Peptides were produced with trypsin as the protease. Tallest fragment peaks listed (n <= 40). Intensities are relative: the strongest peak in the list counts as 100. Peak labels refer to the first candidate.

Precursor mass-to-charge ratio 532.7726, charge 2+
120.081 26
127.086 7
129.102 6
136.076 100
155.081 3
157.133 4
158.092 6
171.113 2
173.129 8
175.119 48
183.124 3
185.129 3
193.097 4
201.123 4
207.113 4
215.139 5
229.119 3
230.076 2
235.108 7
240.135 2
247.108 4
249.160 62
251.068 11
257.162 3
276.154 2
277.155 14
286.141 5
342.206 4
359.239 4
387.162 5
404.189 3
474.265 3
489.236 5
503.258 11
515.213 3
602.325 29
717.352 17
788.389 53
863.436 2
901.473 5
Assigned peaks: 175.119 y1 +R; 404.189 y3 +ND; 503.258 y4 +V; 602.325 y5 +V; 717.352 y6 +D; 788.389 y7 +A; 901.473 y8 +L; 277.155 b2 +YL; 158.092 y1-NH3; 387.162 y3-NH3; 249.160 a2; 157.133 int(LA-CO); 185.129 int(LA); 230.076 int(ND); 286.141 int(ADV); 136.076 imm(Y)
First choice: YLADVVNDR
Conf.: 99%
Mods: none; Calculated mass: 1063.5298 Da; Explained intensity: 75%; Bonds covered: 7 of 8; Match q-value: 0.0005; Taxon: Echinicola pacifica